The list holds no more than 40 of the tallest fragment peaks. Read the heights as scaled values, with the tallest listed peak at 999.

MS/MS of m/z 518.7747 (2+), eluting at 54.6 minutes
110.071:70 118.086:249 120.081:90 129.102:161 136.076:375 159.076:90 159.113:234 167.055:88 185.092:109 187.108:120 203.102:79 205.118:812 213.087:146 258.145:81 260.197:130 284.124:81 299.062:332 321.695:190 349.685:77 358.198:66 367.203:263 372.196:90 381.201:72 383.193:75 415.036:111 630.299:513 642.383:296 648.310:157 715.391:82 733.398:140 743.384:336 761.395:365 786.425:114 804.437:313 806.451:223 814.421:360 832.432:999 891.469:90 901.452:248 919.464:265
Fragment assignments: 118.086: y1; 205.118: y2; 806.451: y7; 648.310: b5; 761.395: b6; 381.201: b6^2; 832.432: b7; 919.464: b8; 187.108: y2-H2O; 258.145: y3-H2O; 213.087: b2-H2O; 630.299: b5-H2O; 743.384: b6-H2O; 372.196: b6-H2O^2; 814.421: b7-H2O; 901.452: b8-H2O; 203.102: a2; 733.398: a6; 804.437: a7; 891.469: a8; 159.076: int(AS); 120.081: imm F
Peptide: ETFRNLASV (very strong)
Monoisotopic mass: 1035.5349 Da | Mass error: -0.1 ppm | Share of listed intensity explained: 67% | Bonds covered: 5 of 8 | Precursor neutral mass: 1035.535 Da | Stretches of unproven order: E1-T2, F3-N5

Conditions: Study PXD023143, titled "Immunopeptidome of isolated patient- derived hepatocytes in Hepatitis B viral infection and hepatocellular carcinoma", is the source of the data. Material from Homo sapiens was analysed. Undigested sample; no protease applied. The measurements used Orbitrap Fusion Lumos as the mass spectrometer and HCD for fragmentation.